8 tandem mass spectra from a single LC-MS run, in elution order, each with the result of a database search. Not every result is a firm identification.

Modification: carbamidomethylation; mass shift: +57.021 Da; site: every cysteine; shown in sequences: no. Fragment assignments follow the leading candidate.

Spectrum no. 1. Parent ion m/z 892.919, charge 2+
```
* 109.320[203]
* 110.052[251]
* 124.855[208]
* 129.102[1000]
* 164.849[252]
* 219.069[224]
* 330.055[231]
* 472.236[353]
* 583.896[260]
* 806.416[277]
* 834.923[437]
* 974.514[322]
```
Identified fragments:
y8: 806.42
y10 +PA: 974.51
b4: 472.24
y1-H2O: 129.10
Best match: KEVDATS(ph)PAPSTSSTVK
Conf.: tentative, 45%
Other possibilities: KEVDAT(ph)SPAPSTSSTVK - speculative, 10%
The fragments leave the site open.

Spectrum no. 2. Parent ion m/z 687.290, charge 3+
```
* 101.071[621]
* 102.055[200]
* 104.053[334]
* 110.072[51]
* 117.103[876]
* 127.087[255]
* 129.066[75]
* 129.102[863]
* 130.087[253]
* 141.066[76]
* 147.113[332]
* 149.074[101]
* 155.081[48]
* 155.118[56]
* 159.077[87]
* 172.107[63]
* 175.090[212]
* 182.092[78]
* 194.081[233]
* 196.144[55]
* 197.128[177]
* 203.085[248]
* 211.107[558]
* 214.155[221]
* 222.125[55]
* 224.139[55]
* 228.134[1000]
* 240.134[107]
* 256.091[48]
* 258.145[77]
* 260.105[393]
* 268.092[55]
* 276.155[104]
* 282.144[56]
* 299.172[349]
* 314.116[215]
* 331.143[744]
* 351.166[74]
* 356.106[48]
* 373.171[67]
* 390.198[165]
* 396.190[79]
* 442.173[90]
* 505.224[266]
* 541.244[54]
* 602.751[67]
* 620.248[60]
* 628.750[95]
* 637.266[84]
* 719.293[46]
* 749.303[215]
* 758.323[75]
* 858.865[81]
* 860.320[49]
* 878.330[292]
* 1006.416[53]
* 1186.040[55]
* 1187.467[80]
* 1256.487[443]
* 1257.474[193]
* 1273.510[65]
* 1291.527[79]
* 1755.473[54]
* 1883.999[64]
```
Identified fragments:
y1 +K: 147.11
y2 +E: 276.16
y3 +N: 390.20
y4 +D: 505.22
y5 +D: 620.25
y6 +E: 749.30
y7 +E: 878.33
y8 +K: 1006.42
b2 +VQ: 228.13
b3 +A: 299.17
y1-H2O: 129.10
y1-NH3: 130.09
y2-H2O: 258.15
y3-NH3: 373.17
y7-H2O: 860.32
y10-H3PO4 2+: 602.75
y11-H3PO4: 1291.53
b2-NH3: 211.11
b3-NH3: 282.14
b5-NH3: 541.24
int(QAM): 331.14
immonium Q: 101.07
immonium E: 102.06
immonium M: 104.05
Best match: VQAMQISS(ph)EKEEDDNEK
Conf.: good, 90%
Other possibilities: VQAMQIS(ph)SEKEEDDNEK - speculative, 5%
The fragments leave the site open.
Molecular formula: C79H131N22O38PS
Share of listed intensity explained: 56%
Bond coverage: 10 of 16

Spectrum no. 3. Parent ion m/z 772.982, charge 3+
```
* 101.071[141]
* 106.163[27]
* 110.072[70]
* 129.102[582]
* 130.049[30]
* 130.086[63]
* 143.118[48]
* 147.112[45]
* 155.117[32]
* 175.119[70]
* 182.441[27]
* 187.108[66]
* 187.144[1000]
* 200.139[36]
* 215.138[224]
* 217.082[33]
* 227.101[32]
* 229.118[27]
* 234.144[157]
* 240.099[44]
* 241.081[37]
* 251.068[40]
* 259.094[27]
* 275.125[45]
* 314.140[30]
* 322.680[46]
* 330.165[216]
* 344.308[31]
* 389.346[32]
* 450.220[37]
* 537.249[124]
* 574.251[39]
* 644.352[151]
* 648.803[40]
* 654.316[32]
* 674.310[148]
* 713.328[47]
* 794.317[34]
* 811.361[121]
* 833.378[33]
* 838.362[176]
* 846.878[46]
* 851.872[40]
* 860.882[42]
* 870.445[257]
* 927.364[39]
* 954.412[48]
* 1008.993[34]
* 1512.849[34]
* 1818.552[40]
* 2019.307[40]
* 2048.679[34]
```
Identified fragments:
y1 +K: 147.11
y2 +S: 234.14
y4 +SE: 450.22
y5 +S: 537.25
y6 +H: 674.31
y7 +H: 811.36
y11 2+: 648.80
y12 2+ +E: 713.33
b2 +TL: 215.14
b3 +D: 330.17
y1-H2O: 129.10
y1-NH3: 130.09
a2: 187.14
int(SE): 217.08
int(LD): 229.12
int(EE-H2O): 241.08
int(EE): 259.09
int(HH): 275.13
immonium H: 110.07
Best match: TLDVS(ph)T(ph)DEEDKIHHSSESK
Conf.: firm, 98%
Other possibilities: none
Molecular formula: C88H143N25O44P2
Share of listed intensity explained: 62%
Bond coverage: 10 of 18

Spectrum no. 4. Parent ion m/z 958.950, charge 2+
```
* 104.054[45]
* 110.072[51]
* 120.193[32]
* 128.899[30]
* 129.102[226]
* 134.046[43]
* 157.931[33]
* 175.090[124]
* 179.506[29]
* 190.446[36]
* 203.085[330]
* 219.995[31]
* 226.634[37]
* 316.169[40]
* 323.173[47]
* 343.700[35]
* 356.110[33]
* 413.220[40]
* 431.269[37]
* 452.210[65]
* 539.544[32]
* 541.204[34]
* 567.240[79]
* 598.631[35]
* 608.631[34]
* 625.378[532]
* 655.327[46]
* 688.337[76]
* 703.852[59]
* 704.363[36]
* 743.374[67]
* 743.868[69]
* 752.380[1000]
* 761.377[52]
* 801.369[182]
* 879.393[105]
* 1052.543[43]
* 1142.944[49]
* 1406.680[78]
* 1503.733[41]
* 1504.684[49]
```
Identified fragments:
y3 +RQK: 431.27
y5 +PP: 625.38
y13: 1504.68
y14 2+ +P: 801.37
b2 +MA: 203.09
b3 +L: 316.17
b4 +P: 413.22
y1-H2O: 129.10
y10-H3PO4: 1052.54
y12-H3PO4 2+: 655.33
y13-H3PO4 2+: 703.85
y14-H3PO4 2+: 752.38
a2: 175.09
int(PPQ): 323.17
int(PPQE): 452.21
int(PPQED): 567.24
immonium M: 104.05
Best match: MALPPQEDATAS(ph)PPRQK
Conf.: good, 85%
Other possibilities: none
Molecular formula: C78H130N23O29PS
Share of listed intensity explained: 73%
Bond coverage: 5 of 16

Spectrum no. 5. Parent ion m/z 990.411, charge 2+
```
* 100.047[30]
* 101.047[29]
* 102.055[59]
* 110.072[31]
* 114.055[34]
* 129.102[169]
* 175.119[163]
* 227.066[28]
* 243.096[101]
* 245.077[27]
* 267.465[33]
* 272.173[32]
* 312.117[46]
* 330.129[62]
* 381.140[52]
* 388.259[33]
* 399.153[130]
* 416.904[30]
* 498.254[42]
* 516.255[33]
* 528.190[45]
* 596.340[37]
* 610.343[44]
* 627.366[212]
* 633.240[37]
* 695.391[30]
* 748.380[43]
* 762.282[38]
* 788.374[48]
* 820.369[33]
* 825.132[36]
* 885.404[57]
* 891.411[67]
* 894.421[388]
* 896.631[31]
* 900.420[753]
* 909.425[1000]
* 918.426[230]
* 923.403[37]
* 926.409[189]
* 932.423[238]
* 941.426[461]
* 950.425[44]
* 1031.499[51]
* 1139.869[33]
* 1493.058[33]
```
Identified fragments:
y1 +R: 175.12
y5: 627.37
b1 +(ac)-A: 114.06
b2 +E: 243.10
b3 +S: 330.13
b6 +SES: 633.24
y5-NH3: 610.34
y15-H3PO4 2+: 820.37
b3-H2O: 312.12
b4-H2O: 399.15
b5-H2O: 528.19
b7-H2O: 762.28
precursor-H3PO4 2+: 941.43
immonium E: 102.06
Best match: (ac)-AESSESFTM(ox)ASS(ph)PAQRR
Conf.: fair, 75%
Other possibilities: (ac)-AESSESFTM(ox)AS(ph)SPAQRR - speculative, 5%
The fragments leave the site open.

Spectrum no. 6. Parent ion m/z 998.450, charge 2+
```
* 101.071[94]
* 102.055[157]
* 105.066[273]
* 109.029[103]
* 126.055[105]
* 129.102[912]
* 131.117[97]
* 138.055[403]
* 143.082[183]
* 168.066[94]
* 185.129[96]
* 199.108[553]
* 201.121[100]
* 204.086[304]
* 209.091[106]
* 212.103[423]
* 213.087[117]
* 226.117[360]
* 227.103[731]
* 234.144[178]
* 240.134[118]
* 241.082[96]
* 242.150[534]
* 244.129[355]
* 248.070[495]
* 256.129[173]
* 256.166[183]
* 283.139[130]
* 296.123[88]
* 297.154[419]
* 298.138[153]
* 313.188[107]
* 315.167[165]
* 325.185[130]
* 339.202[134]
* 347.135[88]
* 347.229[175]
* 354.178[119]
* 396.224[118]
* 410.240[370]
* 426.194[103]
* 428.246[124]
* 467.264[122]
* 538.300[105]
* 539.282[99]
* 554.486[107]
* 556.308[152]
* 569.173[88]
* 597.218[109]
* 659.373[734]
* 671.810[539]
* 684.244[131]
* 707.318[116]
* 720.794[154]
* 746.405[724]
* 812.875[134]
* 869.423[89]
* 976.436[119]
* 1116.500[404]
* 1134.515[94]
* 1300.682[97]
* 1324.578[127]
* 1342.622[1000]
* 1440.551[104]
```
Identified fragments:
y2 +SK: 234.14
y3 +L: 347.23
y6 +PSQ: 659.37
y7 +S: 746.41
y13 2+: 720.79
b2 +AA: 143.08
b3 +L: 256.17
b6 +QTA: 556.31
y1-H2O: 129.10
y13-H3PO4: 1342.62
y13-H3PO4 2+: 671.81
b5-H2O: 467.26
b6-H2O: 538.30
b6-NH3: 539.28
int(APE): 298.14
int(ALQ): 313.19
immonium Q: 101.07
immonium E: 102.06
Best match: AALQTAPES(ph)ADDSPSQLSK
Conf.: good, 85%
Other possibilities: AALQTAPESADDS(ph)PSQLSK - speculative, 10%
The fragments leave the site open.
Molecular formula: C79H131N22O36P
Share of listed intensity explained: 38%
Bond coverage: 7 of 18

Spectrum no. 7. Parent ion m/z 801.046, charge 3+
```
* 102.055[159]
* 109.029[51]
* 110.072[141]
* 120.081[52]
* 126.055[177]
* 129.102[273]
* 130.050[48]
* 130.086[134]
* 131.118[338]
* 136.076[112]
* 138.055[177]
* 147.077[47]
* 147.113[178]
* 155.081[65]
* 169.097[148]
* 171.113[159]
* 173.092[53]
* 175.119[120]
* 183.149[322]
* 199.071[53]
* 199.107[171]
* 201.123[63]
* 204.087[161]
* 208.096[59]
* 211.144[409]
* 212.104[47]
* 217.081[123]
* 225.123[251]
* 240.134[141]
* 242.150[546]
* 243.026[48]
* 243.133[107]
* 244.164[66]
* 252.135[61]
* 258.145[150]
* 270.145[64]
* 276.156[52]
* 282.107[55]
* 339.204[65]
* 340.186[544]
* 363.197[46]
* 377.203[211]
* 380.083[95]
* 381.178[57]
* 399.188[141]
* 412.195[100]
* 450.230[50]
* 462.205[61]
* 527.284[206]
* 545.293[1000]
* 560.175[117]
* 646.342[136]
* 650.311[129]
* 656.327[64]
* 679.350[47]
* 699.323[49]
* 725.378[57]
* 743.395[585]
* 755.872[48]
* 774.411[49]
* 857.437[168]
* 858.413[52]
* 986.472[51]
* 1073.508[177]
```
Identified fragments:
y1 +K: 147.11
y2 +E: 276.16
y3 +T: 377.20
y5 +PA: 545.29
y6 +T: 646.34
y7 +P: 743.40
y8 +N: 857.44
y9 +E: 986.47
y10 +S: 1073.51
b2 +IQ: 242.15
b3 +P: 339.20
y1-H2O: 129.10
y1-NH3: 130.09
y2-H2O: 258.15
y5-H2O: 527.28
y7-H2O: 725.38
y7-H2O 2+: 363.20
y15-H3PO4 2+: 755.87
b2-NH3: 225.12
int(AT-H2O): 155.08
int(PA): 169.10
int(GL): 171.11
int(AT): 173.09
int(PL-CO): 183.15
int(SE-H2O): 199.07
int(PT): 199.11
int(LS): 201.12
int(PL): 211.14
int(NP): 212.10
int(SE): 217.08
int(LE): 243.13
int(TPA-H2O): 252.14
int(TPA): 270.15
int(PLE): 340.19
int(PDS(ph)): 380.08
int(PATE): 399.19
immonium E: 102.06
Best match: IQPLEPDS(ph)PTGLSENPTPATEK
Conf.: good, 85%
Other possibilities: IQPLEPDSPT(ph)GLSENPTPATEK - speculative, 15%
The fragments leave the site open.
Molecular formula: C100H162N25O41P
Share of listed intensity explained: 73%
Bond coverage: 11 of 21

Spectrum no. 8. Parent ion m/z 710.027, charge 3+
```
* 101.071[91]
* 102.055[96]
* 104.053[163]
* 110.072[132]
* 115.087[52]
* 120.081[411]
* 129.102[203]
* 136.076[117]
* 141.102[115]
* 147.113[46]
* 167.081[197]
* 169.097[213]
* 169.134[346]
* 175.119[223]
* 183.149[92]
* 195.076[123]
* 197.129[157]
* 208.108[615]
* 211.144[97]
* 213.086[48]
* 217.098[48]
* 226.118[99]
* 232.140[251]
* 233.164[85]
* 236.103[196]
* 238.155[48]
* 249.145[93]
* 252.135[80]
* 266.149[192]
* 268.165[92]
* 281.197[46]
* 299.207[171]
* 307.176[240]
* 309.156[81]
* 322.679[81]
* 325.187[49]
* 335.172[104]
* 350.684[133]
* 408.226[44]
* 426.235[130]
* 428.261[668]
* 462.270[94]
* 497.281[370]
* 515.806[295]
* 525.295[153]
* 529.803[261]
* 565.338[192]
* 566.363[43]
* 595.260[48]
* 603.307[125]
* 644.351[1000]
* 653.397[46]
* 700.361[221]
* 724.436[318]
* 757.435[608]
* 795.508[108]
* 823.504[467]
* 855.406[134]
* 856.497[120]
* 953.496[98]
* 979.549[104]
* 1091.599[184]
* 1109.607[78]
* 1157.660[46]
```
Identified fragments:
y1 +R: 175.12
y2 +G: 232.14
y4 +PV: 428.26
y5 +S(ph): 595.26
y7 +LF: 855.41
b3 +KGL: 299.21
b6 +PLG: 566.36
b7 +S: 653.40
b8 +A: 724.44
b9 +V: 823.50
y5-H3PO4: 497.28
y5-H3PO4 2+: 249.15
y6-H3PO4: 644.35
y6-H3PO4 2+: 322.68
y7-H3PO4: 757.44
y8-H3PO4: 856.50
b2-NH3: 169.10
b3-H2O: 281.20
b3-H2O 2+: 141.10
b11-H3PO4: 979.55
a9: 795.51
int(PV-CO): 169.13
int(LP-CO): 183.15
int(PV): 197.13
int(LP): 211.14
int(GLP): 268.17
int(PLGSA): 426.24
immonium F: 120.08
Best match: KGLPLGSAVSS(ph)PVLFS(ph)PVGR
Conf.: fair, 75%
Other possibilities: KGLPLGSAVS(ph)SPVLFS(ph)PVGR - speculative, 20%
The fragments leave the site open.

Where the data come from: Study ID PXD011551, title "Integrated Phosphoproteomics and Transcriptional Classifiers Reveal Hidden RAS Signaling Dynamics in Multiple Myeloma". The origin of the sample is Homo sapiens. Recorded for this sample: health: multiple myeloma; strain: MM.1S; extract: phosphopeptide enrichment (Fe3+-IMAC). The protease here was trypsin. Spectra were acquired by HCD fragmentation; the instrument was Q Exactive Plus.